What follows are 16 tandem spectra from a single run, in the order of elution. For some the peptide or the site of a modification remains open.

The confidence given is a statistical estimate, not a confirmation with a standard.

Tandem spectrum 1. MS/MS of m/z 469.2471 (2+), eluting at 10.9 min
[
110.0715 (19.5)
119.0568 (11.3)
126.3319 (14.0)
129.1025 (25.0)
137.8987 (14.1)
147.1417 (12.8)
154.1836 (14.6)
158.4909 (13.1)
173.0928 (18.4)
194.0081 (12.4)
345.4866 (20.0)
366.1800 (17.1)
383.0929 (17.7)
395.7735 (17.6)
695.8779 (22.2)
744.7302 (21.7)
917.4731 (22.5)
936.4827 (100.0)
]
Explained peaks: nothing assigned
Peptide: no reliable match

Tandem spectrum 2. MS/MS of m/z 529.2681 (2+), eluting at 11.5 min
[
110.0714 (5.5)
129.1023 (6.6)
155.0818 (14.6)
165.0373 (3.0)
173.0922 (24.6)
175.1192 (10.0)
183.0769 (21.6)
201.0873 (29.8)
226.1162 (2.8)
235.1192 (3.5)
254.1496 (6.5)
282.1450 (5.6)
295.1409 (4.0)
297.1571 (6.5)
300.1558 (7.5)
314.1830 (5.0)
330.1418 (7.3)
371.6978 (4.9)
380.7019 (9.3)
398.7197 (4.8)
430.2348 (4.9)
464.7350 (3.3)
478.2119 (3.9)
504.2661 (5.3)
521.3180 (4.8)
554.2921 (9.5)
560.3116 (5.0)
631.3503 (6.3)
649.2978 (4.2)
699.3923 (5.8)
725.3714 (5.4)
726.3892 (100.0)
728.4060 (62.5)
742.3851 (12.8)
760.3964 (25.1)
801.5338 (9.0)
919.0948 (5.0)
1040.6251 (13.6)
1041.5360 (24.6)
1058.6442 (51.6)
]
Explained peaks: nothing assigned
Peptide: none found

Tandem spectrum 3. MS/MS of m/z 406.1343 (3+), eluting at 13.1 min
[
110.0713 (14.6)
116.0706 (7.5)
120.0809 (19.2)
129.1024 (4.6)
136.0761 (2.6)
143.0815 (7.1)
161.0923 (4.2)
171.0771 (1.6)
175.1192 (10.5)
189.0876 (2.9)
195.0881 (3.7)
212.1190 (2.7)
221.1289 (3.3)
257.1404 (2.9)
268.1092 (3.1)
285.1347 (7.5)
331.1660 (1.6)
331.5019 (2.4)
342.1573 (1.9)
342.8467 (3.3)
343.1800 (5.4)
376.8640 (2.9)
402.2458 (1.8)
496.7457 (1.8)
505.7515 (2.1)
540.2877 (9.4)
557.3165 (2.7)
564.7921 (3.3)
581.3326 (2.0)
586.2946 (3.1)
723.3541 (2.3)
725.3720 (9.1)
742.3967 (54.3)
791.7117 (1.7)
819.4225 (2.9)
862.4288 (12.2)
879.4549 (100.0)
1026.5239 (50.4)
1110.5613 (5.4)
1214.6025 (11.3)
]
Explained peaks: nothing assigned
Peptide: not identified

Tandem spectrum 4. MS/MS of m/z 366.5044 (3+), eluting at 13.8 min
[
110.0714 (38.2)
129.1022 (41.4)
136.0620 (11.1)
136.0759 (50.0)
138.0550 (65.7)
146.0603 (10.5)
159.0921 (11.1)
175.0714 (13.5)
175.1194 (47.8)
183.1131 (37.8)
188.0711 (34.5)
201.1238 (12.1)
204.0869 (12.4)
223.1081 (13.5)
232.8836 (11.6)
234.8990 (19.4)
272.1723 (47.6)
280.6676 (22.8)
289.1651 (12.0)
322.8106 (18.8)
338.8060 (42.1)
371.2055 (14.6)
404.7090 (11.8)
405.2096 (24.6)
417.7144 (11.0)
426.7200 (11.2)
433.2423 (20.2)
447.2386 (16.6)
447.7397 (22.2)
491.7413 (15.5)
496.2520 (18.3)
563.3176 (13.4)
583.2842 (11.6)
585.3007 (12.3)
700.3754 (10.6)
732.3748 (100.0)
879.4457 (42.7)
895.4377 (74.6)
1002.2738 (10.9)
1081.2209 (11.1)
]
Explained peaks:
732.3748	y7
895.4377	y8
136.0759	immonium Y
175.1194	y1
280.6676	y5²⁺
491.7413	y9²⁺
175.0714	a2
Peptide: DSYGDRASAR
Probability: 0.95

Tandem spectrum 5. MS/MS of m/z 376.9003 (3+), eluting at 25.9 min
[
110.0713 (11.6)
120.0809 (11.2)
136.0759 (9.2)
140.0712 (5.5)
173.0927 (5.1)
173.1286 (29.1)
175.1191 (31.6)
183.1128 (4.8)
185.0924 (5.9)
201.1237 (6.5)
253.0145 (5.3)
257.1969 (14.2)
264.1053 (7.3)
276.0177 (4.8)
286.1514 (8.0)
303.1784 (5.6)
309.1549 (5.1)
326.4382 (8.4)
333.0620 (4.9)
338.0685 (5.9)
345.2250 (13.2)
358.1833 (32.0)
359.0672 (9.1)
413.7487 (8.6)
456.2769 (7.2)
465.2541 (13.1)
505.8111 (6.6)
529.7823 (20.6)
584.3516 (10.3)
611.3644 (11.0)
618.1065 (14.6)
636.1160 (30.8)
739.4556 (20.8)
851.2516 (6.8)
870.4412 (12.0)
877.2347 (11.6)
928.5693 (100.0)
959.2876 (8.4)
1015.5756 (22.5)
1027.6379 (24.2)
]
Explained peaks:
928.5693	y8
175.1191	y1
173.1286	a2
1027.6379	y9
345.2250	y3
456.2769	y8-NH3²⁺
505.8111	y9-NH3²⁺
201.1237	b2
183.1128	b2-H2O
Peptide: TVARLKDVAR
Probability: 0.80

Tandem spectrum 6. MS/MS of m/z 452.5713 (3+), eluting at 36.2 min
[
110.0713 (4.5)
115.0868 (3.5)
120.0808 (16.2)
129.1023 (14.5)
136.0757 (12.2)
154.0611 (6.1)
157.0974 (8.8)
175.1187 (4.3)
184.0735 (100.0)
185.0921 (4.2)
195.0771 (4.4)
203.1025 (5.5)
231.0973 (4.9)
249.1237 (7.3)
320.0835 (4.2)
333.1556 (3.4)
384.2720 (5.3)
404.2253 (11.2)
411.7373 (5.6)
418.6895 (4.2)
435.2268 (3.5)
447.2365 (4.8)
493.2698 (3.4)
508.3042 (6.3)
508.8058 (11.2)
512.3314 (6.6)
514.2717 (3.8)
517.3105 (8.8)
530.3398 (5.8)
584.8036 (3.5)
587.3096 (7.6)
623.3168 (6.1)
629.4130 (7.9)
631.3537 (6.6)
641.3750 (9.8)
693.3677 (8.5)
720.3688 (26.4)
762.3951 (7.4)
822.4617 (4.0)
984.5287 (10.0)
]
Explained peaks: nothing assigned
Peptide: none found

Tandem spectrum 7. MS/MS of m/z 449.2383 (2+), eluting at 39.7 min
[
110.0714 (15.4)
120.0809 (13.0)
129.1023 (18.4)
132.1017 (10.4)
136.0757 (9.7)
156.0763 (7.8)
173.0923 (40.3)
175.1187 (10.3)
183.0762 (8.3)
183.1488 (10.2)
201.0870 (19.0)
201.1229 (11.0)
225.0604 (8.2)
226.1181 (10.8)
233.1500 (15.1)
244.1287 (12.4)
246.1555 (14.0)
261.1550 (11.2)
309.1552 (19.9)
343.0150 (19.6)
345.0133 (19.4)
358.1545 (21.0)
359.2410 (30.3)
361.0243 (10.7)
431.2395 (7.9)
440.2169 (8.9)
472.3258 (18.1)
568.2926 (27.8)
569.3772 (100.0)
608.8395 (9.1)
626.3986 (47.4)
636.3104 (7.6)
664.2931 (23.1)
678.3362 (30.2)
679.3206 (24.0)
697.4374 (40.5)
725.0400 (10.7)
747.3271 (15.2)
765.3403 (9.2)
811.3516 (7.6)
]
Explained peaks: nothing assigned
Peptide: unassigned
Seems to contain ions of: EAAGPILAR (2+), giving y1 175.1187, b2 201.0870, y2 246.1555, y3 359.2410, y4 472.3258, y5 569.3772, y6 626.3986, y7 697.4374

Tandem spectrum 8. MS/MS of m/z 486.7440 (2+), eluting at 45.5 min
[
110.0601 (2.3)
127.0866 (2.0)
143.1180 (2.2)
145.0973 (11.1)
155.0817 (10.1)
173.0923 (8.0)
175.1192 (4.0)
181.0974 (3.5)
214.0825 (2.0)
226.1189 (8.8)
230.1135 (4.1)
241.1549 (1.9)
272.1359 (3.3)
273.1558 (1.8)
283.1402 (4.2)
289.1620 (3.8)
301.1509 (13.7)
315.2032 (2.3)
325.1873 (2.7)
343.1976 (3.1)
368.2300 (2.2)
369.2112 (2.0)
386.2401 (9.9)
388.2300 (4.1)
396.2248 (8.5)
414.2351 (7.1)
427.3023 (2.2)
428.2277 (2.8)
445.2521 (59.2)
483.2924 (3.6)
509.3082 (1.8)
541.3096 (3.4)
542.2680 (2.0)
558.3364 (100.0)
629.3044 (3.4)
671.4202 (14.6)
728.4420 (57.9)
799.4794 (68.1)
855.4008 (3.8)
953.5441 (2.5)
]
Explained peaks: nothing assigned
Peptide: none found
Seems to contain ions of: ATAGIIGVNR (2+), giving b2 173.0923, y1 175.1192, y2 289.1620, b4 301.1509, y3 388.2300, b5 414.2351, y4 445.2521, y5 558.3364, y6 671.4202, y7 728.4420, y8 799.4794

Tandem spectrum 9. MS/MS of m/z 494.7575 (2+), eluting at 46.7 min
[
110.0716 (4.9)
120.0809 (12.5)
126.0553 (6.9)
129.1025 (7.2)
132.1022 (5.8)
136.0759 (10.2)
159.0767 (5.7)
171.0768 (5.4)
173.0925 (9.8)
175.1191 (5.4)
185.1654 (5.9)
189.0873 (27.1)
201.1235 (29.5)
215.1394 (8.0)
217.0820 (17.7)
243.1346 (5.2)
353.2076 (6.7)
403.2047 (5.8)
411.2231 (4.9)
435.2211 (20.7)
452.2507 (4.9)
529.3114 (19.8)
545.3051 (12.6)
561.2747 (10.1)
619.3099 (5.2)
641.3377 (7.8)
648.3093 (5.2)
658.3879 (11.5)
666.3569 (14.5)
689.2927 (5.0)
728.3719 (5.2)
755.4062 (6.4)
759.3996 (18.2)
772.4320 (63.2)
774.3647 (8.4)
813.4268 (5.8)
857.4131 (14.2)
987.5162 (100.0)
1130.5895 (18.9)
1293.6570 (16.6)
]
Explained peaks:
772.4320	y6
189.0873	a2
217.0820	b2
857.4131	b7
545.3051	y4
658.3879	y5
755.4062	y6-NH3
132.1022	y1
243.1346	y2-H2O
728.3719	b6
Peptide: SENLRQEL
Probability: 0.95

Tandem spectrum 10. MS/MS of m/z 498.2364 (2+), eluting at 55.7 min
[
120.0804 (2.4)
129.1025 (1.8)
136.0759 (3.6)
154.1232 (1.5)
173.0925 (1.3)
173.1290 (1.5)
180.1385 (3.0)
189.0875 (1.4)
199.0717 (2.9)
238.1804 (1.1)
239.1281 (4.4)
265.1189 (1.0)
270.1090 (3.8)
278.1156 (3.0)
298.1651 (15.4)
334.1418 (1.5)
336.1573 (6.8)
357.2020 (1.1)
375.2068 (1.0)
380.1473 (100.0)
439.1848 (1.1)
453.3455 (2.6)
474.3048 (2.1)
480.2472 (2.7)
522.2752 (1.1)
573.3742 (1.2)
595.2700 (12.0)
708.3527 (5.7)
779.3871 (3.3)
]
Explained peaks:
595.2700	y5
708.3527	y6
270.1090	b3-H2O
779.3871	y7
199.0717	b2-H2O
189.0875	a2
Peptide: DTAIGMMTR
Probability: 0.90

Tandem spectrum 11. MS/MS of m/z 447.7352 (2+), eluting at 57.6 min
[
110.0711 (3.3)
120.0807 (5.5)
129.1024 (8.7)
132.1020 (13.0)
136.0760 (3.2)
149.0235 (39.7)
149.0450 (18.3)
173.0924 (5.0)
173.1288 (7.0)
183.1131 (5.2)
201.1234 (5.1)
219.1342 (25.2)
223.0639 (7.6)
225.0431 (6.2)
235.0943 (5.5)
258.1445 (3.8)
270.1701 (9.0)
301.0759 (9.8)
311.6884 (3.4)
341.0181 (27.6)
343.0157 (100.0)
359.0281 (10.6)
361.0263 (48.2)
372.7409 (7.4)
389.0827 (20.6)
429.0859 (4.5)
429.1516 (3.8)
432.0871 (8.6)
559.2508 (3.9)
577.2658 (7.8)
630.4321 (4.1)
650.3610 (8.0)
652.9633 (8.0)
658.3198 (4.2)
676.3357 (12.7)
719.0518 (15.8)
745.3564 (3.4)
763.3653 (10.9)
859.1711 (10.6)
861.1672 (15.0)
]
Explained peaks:
219.1342	y2
132.1020	y1
676.3357	b6
763.3653	b7
577.2658	b5
201.1234	y2-H2O
658.3198	b6-H2O
559.2508	b5-H2O
258.1445	b2
745.3564	b7-H2O
Peptide: KETMSVSL
Probability: 0.90

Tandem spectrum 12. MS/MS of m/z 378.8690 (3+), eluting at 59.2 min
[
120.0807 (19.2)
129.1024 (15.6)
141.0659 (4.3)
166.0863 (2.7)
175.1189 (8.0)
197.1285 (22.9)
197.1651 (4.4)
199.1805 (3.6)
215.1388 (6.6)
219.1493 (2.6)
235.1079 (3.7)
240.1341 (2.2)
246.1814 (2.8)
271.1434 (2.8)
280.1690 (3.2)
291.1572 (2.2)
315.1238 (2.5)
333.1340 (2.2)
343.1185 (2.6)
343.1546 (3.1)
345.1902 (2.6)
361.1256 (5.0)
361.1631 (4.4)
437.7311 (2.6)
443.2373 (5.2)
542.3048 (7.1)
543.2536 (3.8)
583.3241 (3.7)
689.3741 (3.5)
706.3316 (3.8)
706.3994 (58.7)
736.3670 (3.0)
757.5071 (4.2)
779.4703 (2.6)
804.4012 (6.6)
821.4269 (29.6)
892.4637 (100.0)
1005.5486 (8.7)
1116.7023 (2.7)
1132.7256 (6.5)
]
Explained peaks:
892.4637	y7
706.3994	y5
821.4269	y6
120.0807	immonium F
1005.5486	y8
175.1189	y1
542.3048	y4-NH3
804.4012	y6-NH3
215.1388	a2
443.2373	y3-NH3
689.3741	y5-NH3
280.1690	y4²⁺
437.7311	y7-H2O²⁺
345.1902	y5-NH3²⁺
Peptide: ELADFVRER
Probability: 0.98

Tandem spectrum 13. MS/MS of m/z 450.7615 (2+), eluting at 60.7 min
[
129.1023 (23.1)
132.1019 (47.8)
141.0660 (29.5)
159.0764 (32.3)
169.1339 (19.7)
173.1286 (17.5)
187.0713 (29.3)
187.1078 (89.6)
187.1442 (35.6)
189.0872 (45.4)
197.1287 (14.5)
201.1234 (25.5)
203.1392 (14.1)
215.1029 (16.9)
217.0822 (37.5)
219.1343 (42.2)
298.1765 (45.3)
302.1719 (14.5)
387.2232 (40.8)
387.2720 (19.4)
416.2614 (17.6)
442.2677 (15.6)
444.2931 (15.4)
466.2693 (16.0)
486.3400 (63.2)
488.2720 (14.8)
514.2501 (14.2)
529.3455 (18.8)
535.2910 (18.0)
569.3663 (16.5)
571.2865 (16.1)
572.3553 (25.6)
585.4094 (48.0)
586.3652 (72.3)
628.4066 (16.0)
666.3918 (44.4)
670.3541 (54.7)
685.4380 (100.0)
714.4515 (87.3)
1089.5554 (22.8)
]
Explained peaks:
714.4515	y6
486.3400	y4
670.3541	b6
585.4094	y5
132.1019	y1
159.0764	a2
187.0713	b2
387.2720	y3
514.2501	b5
Peptide: GEEVVRVL
Probability: 0.90
Competing matches: DAEVRVVL, probability 0.10
More than one peptide fits the precursor and some of the fragments.

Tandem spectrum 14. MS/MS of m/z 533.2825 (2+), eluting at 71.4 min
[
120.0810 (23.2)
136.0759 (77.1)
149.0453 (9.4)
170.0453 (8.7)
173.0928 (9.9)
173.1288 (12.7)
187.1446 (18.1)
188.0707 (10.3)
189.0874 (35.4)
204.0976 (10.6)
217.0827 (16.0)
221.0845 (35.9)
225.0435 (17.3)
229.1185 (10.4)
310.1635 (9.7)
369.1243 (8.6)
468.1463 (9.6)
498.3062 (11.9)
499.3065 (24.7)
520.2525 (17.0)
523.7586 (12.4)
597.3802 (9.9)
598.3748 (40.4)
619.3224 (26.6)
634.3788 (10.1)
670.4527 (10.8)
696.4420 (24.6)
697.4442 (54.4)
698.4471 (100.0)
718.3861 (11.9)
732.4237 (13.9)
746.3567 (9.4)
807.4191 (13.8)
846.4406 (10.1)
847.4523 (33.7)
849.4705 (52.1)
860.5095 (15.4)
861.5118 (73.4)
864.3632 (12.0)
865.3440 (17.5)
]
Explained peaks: nothing assigned
Peptide: not identified

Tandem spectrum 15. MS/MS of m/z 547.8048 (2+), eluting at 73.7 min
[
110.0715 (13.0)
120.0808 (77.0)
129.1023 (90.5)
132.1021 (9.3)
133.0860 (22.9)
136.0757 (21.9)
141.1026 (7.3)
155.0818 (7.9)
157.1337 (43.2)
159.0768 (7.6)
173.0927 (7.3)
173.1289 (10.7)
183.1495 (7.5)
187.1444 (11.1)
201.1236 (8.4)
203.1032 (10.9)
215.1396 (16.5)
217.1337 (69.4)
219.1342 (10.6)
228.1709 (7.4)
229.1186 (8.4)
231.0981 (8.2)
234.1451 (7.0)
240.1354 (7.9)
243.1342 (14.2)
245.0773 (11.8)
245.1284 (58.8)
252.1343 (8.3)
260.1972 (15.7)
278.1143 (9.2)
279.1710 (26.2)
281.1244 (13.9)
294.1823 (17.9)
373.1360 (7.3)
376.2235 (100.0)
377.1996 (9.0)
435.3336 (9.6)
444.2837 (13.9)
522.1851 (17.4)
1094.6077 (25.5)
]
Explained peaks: nothing assigned
Peptide: not identified

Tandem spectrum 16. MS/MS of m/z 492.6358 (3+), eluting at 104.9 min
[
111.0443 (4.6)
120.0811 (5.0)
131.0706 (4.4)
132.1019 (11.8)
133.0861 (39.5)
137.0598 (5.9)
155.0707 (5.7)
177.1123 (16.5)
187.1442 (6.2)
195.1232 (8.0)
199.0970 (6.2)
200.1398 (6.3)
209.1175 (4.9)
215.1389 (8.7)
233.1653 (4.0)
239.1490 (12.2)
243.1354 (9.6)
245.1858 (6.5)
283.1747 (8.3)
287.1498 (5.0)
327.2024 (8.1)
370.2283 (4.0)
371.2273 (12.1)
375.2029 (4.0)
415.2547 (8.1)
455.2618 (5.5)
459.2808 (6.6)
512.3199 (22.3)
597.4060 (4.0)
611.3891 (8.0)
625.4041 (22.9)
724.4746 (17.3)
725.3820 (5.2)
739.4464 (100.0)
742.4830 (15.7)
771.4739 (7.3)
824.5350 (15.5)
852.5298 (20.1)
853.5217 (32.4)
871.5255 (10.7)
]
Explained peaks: nothing assigned
Peptide: not identified

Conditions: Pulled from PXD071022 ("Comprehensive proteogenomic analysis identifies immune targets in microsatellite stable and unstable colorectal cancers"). Biological source: Homo sapiens. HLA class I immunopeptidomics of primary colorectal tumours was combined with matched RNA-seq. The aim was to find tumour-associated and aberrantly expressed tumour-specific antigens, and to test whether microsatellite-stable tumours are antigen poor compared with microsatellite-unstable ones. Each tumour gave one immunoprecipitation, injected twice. Sample conditions: material: primary tumor tissue (colon); clinical group: colorectal adenocarcinoma; extract: HLA class I peptides (W6/32 immunoprecipitation). Keep in mind that nobody digested this sample with a protease before measuring it. Measurements were performed with Orbitrap Ascend as the instrument.